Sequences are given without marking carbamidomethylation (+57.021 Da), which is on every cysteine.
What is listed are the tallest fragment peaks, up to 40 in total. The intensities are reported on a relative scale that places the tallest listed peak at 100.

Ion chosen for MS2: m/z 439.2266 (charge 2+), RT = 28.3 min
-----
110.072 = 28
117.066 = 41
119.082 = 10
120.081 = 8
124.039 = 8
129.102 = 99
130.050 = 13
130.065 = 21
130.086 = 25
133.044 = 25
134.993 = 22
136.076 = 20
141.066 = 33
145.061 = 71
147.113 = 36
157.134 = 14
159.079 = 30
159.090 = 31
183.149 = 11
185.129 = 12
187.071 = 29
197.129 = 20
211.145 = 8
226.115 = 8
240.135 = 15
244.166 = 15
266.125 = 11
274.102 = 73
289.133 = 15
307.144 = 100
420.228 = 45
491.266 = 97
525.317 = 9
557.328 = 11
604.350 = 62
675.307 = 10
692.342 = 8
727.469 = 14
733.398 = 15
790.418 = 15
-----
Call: SGEIALCK
Confidence in the match: 0.99
Alternatives: none in contention
Formula: C36H64N10O13S | Calculated mass: 876.4375 Da | Matched intensity: 71%
Fragment matches:
-----
110.072 = 28 ?
117.066 = 41 a_2
119.082 = 10 ?
120.081 = 8 ?
124.039 = 8 ?
129.102 = 99 y_1-H2O
130.050 = 13 ?
130.065 = 21 ?
130.086 = 25 y_1-NH3
133.044 = 25 immonium C(cam)
134.993 = 22 ?
136.076 = 20 ?
141.066 = 33 ?
145.061 = 71 b_2
147.113 = 36 y_1
157.134 = 14 internal-IA-CO
159.079 = 30 internal-GE-CO
159.090 = 31 ?
183.149 = 11 ?
185.129 = 12 internal-IA
187.071 = 29 internal-GE
197.129 = 20 ?
211.145 = 8 ?
226.115 = 8 ?
240.135 = 15 ?
244.166 = 15 ?
266.125 = 11 ?
274.102 = 73 b_3
289.133 = 15 y_2-H2O
307.144 = 100 y_2
420.228 = 45 y_3
491.266 = 97 y_4
525.317 = 9 ?
557.328 = 11 ?
604.350 = 62 y_5
675.307 = 10 ?
692.342 = 8 ?
727.469 = 14 ?
733.398 = 15 y_6
790.418 = 15 y_7
-----

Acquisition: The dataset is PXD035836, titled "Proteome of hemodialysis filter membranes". The sample analysed here came from Homo sapiens. Conditions of this sample: material: hemodialysis membrane eluate; clinical group: end stage renal disease; treatment: hemodialysis; extract: chaotropic buffer elution; time: day 5; method: Orbitrap Exploris 480 with FAIMS. The digestion used trypsin. Ions fragmented via HCD.